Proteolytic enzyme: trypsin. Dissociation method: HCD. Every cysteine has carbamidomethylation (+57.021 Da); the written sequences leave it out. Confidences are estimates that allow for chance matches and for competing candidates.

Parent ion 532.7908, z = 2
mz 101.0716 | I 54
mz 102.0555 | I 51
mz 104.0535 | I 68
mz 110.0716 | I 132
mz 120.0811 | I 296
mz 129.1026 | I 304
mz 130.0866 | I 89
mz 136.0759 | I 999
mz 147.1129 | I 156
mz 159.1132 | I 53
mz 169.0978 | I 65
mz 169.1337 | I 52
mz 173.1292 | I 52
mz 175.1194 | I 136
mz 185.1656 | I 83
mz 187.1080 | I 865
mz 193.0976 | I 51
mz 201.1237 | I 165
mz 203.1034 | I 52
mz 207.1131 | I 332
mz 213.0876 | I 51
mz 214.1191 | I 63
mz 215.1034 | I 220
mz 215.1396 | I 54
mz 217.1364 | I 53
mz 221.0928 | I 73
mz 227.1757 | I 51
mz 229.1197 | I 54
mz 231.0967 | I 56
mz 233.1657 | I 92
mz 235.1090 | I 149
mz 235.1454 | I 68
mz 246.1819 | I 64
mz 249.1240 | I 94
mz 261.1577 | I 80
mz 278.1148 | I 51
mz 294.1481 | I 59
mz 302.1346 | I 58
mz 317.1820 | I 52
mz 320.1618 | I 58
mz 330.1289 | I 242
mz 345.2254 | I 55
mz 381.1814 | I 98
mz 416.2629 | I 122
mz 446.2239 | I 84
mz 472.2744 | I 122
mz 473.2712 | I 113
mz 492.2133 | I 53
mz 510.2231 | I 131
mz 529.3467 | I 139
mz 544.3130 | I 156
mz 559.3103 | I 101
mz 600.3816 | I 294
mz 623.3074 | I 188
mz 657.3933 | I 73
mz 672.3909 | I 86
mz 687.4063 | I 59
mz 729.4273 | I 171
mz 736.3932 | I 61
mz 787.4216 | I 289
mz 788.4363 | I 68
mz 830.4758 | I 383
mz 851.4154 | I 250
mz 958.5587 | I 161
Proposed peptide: AYTEALAGLR
Reliability: 0.99
Modifications: none
Elemental formula: C47H77N13O15
Error: +0.8 ppm
Explained intensity: 32%
Backbone bonds with an ion: 7 of 9
Source protein: Phospholipid-transporting ATPase (DNF2, A0A1D8PMY6)
Protein positions: 786-795
Order not fixed by the main ion series: A1-Y2, G8-L9
Matched peaks: 102.0555 is immonium E | 136.0759 is immonium Y | 175.1194 is y1 | 207.1131 is a2 | 235.1090 is b2 | 302.1346 is internal TEA | 345.2254 is y3 | 416.2629 is y4 | 529.3467 is y5 | 600.3816 is y6 | 729.4273 is y7 | 830.4758 is y8
Looks chimeric with: DVDLIESM[Oxidation]K (2+, m/z 533.26): 147.1129 is y1 | 215.1034 is b2 | 294.1481 is y2 | 330.1289 is b3 | 381.1814 is y3 | 510.2231 is y4 | 623.3074 is y5 | 736.3932 is y6 | 851.4154 is y7